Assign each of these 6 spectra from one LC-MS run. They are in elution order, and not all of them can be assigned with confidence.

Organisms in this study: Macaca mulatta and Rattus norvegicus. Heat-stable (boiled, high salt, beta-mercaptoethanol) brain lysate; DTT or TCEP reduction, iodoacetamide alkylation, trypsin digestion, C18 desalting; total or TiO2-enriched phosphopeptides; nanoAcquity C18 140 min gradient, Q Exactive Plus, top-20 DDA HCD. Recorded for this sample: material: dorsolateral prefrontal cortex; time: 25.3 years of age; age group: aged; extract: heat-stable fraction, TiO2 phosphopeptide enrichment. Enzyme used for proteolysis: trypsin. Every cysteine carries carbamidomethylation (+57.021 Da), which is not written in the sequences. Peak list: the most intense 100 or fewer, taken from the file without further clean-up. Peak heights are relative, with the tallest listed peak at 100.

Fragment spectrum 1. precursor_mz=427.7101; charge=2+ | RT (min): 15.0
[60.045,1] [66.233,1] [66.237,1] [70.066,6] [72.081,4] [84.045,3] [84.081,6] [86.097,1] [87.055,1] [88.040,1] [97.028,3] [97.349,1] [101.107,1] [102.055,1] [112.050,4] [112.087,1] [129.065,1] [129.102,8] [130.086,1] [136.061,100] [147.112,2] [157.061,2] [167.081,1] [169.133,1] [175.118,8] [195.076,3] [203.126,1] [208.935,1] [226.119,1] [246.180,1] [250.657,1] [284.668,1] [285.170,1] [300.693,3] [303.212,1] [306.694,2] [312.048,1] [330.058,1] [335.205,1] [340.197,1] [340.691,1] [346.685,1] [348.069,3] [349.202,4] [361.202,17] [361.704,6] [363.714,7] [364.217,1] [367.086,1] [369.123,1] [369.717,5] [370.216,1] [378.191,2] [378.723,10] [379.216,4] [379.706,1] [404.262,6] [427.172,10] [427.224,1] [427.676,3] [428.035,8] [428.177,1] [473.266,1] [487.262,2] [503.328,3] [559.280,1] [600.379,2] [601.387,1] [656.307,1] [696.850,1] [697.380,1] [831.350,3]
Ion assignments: y(1) +R 175.118, y(2) +K 303.212, y(3) +T 404.262, y(4) +V 503.328, y(5) +P 600.379, y(5)++ 300.693, y(6)-H3PO4++ 335.205, b(2)-H3PO4 157.061, a(1) 60.045, parent-H3PO4++ 378.723, Imm-P 70.066, Imm-V 72.081, Imm-K-NH3 84.081, Imm-K 101.107, Imm-R-NH3 112.087, y(5) isotope 601.387
Ranked matches:
1. SS[+79.9663]PVTKR [0.95]
Matched intensity: 19%
Organism: Macaca mulatta

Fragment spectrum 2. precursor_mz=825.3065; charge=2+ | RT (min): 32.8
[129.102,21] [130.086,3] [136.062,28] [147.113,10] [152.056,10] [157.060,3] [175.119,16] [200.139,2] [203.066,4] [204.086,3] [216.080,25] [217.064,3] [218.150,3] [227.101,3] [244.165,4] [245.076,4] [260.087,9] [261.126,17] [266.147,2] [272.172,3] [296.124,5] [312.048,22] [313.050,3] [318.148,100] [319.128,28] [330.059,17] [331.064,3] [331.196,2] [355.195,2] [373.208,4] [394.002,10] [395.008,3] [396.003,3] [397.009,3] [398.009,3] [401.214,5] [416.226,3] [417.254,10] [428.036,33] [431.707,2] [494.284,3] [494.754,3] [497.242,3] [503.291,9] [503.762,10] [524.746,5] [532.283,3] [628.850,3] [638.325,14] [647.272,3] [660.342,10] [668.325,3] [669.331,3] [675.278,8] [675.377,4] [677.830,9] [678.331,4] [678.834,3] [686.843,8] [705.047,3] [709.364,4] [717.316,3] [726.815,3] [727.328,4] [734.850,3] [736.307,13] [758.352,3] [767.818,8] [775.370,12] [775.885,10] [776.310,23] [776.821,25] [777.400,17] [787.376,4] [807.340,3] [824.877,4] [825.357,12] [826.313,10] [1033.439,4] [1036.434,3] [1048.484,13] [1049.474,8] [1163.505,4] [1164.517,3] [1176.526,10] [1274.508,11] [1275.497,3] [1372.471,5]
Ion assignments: y(1) +K 147.113, y(3) +NR 417.254, y(4) +D 532.283, y(5) +Q 660.342, y(6) +D 775.370, b(2) +SD 203.066, b(3) +G 260.087, y(1)-H2O 129.102, y(1)-NH3 130.086, y(9)-H3PO4 1048.484, y(9)-H3PO4++ 524.746, y(10)-H3PO4 1163.505, parent-H3PO4++ 776.310, y(10)-H3PO4 isotope 1164.517
Ranked matches:
1. SDGEDGS[+79.9663]FDQDNRK [0.99]
Matched intensity: 17%
Organism: Macaca mulatta

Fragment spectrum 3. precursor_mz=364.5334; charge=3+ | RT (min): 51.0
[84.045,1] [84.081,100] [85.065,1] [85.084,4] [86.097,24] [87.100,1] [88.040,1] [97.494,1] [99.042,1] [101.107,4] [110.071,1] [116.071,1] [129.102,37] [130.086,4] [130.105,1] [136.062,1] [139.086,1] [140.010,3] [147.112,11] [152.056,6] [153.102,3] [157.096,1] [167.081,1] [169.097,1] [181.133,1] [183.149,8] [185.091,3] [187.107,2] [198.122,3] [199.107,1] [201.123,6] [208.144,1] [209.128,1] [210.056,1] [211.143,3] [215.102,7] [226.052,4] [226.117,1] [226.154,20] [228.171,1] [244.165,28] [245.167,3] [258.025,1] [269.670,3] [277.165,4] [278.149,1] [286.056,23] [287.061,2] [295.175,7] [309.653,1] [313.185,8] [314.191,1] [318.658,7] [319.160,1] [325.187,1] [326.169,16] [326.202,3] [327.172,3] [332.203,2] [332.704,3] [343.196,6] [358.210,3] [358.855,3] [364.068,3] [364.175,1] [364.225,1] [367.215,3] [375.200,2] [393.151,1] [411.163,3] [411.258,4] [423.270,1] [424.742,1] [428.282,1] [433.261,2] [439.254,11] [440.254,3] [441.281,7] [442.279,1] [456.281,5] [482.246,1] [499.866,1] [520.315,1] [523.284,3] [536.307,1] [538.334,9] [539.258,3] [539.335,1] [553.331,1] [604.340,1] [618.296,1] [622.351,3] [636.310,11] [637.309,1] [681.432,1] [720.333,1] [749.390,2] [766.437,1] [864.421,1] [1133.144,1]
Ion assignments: y(1) +K 147.112, y(2) +P 244.165, y(3) +S[+79.9663] 411.163, y(4) +K 539.258, y(5) +P 636.310, y(5)++ 318.658, y(6) +L 749.390, y(6)++ 375.200, y(7) +D 864.421, y(8)++ +V 482.246, b(2) +KV 228.171, b(3) +D 343.196, b(4) +L 456.281, b(5) +P 553.331, b(6) +K 681.432, y(1)-H2O 129.102, y(1)-NH3 130.086, y(2)-H2O 226.154, y(3)-H3PO4 313.185, y(3)-H2O 393.151, y(3)-H3PO4++ 157.096, y(4)-H3PO4 441.281, y(5)-H3PO4 538.334, y(5)-H2O 618.296, y(5)-H3PO4++ 269.670, y(5)-H2O++ 309.653, y(7)-H3PO4 766.437, y(8)-H3PO4++ 433.261, b(2)-NH3 211.143, b(3)-H2O 325.187, b(3)-NH3 326.169, b(4)-NH3 439.254, b(5)-NH3 536.307, b(6)-NH3++ 332.704, a(1) 101.107, parent-NH3+++ 358.855, Imm-K-NH3 84.081, Imm-L/I 86.097, Imm-D 88.040, Imm-K-NH3 isotope 85.084, Imm-L/I isotope 87.100, y(1)-H2O isotope 130.105, y(2) isotope 245.167, y(3)-H3PO4 isotope 314.191, y(5)++ isotope 319.160, b(3)-NH3 isotope 327.172, b(4)-NH3 isotope 440.254, y(5)-H3PO4 isotope 539.335, y(5) isotope 637.309
Ranked matches:
1. KVDLPKS[+79.9663]PK [0.99]
Matched intensity: 73%

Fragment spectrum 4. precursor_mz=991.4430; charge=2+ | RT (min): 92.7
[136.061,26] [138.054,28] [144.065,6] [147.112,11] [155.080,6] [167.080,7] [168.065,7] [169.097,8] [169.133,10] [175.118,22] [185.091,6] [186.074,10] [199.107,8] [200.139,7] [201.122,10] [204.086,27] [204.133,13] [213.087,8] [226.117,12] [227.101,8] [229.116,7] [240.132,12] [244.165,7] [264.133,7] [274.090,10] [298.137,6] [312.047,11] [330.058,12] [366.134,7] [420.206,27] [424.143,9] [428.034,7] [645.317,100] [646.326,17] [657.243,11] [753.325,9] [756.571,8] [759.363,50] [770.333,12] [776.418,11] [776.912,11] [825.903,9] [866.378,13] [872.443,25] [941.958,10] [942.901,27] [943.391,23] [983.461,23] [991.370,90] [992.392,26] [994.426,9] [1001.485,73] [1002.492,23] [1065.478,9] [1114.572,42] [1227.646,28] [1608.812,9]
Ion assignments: y(1) +K 147.112, y(2) +G 204.133, y(4) +SE 420.206, y(6) +PQ 645.317, y(7) +N 759.363, y(8) +I 872.443, y(9) +E 1001.485, y(10) +I 1114.572, y(11) +L 1227.646, b(6)-H3PO4 657.243, b(7)-H3PO4 770.333, int(PQ) 226.117, y(6) isotope 646.326, y(9) isotope 1002.492
Ranked matches:
1. DTQS[+79.9663]NELIEINPQSEGK [0.75]
2. DT[+79.9663]QSNELIEINPQSEGK [0.20]

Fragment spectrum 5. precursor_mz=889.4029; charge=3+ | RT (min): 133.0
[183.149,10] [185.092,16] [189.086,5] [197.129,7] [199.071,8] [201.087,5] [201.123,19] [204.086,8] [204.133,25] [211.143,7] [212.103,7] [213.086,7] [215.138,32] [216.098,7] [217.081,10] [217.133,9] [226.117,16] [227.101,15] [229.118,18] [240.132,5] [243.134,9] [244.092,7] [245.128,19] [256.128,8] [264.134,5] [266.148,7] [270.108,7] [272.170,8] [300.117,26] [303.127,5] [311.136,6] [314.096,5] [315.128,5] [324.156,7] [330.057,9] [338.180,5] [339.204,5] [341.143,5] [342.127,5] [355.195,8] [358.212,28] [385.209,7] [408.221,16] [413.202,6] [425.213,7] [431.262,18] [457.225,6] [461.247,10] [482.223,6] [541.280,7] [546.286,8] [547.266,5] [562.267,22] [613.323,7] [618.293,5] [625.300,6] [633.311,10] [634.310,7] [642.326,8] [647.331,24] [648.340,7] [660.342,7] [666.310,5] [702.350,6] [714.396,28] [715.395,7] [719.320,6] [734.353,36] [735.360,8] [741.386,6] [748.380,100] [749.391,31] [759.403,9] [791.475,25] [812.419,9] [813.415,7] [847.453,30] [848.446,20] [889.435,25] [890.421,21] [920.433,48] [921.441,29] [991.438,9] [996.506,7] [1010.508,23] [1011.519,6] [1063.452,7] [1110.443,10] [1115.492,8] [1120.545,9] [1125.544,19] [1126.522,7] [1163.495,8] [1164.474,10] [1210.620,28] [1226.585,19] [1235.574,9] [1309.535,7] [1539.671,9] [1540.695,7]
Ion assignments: y(2) +GK 204.133, y(4) +NL 431.262, y(5) +D 546.286, y(6) +T 647.331, y(7) +T 748.380, y(8) +V 847.453, y(9) +Y 1010.508, y(10) +D 1125.544, y(11) +T 1226.585, b(2) +TS 189.086, b(3) +N 303.127, b(6) +PFL 660.342, b(7) +V 759.403, y(14)-H3PO4 1539.671, b(6)-H2O 642.326, b(7)-H2O 741.386, b(8)-H2O 812.419, int(AQD) 315.128, int(PFL) 358.212, y(6) isotope 648.340, y(9) isotope 1011.519
Ranked matches:
1. TSNPFLVAAQDS[+79.9663]ETDYVTTDNLGK [0.98]
Matched intensity: 29%

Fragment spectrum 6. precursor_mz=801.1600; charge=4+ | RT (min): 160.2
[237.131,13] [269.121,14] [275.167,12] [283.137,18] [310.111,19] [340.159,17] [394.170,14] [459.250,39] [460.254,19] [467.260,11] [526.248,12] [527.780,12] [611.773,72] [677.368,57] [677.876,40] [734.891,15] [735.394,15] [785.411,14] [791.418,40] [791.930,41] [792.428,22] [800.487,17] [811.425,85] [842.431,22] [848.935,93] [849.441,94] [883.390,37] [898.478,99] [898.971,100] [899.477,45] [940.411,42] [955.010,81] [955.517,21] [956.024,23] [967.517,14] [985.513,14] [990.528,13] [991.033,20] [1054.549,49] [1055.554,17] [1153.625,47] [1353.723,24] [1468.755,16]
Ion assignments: y(3) +GAK 275.167, y(5) +PS 459.250, y(9) 811.425, y(10) +R 967.517, y(11) +S 1054.549, y(11)++ 527.780, y(12) +V 1153.625, y(14) +SL 1353.723, y(14)++ 677.368, y(15) +D 1468.755, y(15)++ 734.891, y(16)++ +L 791.418, y(17)++ +D 848.935, y(18)++ +V 898.478, y(19)++ +L 955.010, y(20)++ +A 990.528, b(2) +KT[+79.9663] 310.111, b(7) 883.390, b(8) +G 940.411, b(11)++ +PNA 611.773, b(7)-H3PO4 785.411, b(8)-H3PO4 842.431, int(GPN) 269.121, int(PNA) 283.137, int(GPNA) 340.159, y(5) isotope 460.254, y(14)++ isotope 677.876, y(15)++ isotope 735.394, y(17)++ isotope 849.441, y(19)++ isotope 955.517, y(19)++ 2nd isotope 956.024, y(20)++ isotope 991.033, y(11) isotope 1055.554
Ranked matches:
1. KT[+79.9663]PESFLGPNAALVDLDSLVSRPGPTPSGAK [0.75]
2. KTPES[+79.9663]FLGPNAALVDLDSLVSRPGPTPSGAK [0.25]